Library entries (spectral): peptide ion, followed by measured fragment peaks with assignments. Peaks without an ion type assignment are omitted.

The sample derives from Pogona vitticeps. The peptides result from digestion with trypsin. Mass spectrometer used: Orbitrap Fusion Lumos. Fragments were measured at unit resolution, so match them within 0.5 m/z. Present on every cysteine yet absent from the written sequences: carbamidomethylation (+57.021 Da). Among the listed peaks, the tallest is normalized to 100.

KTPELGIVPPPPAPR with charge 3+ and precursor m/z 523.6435
472.39	12	y9^2
537.48	49	y5
557.50	28	y11^2
626.44	31	b6
634.51	56	y6
731.52	100	y7
739.51	65	b7
838.56	62	b8
P(correct): 99%

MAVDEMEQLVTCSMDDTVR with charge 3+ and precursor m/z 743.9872
203.09	7	b2
490.22	12	y4
492.38	9	y8^2
524.22	9	b9^2
546.32	11	b5
677.24	11	b6
736.30	17	y6
738.35	21	prec-H2O^3
823.35	51	y7
934.36	36	b8
983.41	39	y8
1047.43	27	b9
1084.42	100	y9
1165.49	7	y10-H2O
1183.51	29	y10
P(correct): 99%